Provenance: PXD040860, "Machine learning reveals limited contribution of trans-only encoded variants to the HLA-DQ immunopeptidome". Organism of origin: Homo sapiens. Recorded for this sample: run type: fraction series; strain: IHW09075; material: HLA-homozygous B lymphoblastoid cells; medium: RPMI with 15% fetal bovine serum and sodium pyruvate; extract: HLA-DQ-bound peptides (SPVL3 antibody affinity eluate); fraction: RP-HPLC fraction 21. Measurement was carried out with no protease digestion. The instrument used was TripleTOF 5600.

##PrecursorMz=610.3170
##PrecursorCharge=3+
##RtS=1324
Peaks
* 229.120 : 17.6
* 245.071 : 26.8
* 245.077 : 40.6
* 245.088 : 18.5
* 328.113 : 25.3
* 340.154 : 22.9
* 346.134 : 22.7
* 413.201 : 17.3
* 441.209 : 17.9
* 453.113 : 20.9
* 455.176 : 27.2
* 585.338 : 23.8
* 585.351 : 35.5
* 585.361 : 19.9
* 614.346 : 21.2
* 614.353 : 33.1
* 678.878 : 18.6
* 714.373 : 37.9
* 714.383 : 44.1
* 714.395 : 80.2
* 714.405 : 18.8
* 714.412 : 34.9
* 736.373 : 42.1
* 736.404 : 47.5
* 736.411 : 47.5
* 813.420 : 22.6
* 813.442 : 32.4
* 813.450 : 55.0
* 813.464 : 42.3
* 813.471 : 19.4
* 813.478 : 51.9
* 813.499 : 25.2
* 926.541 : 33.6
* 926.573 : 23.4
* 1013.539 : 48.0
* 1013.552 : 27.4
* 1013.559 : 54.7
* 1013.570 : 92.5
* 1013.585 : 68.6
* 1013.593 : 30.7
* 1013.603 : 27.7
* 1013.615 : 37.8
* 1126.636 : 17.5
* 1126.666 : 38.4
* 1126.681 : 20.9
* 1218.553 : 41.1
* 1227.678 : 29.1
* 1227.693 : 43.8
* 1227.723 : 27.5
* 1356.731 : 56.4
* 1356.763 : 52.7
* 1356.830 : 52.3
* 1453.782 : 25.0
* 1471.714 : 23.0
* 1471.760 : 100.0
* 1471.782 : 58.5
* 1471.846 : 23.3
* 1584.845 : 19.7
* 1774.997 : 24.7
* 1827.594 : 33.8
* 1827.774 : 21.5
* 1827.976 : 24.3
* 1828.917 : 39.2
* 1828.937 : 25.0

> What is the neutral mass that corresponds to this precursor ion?
In daltons, 1827.929, from (m/z − 1.00728) × 3.

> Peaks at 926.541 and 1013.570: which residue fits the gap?
Gap 87.029: serine (S), residue mass 87.032.

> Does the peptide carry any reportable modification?
No, none to report.

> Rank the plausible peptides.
{"EDLDETISIVEANPRK": 0.99}

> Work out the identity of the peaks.
245.077: b2, 340.154: b3-H2O, 455.176: b4-H2O, 585.351: y5, 614.353: y11 2+, 678.878: y12 2+, 714.395: y6, 736.404: y13 2+, 813.464: y7, 926.541: y8, 1013.570: y9, 1126.666: y10, 1227.693: y11, 1356.763: y12, 1453.782: y13-H2O, 1471.782: y13, 1584.845: y14, 1828.937: precursor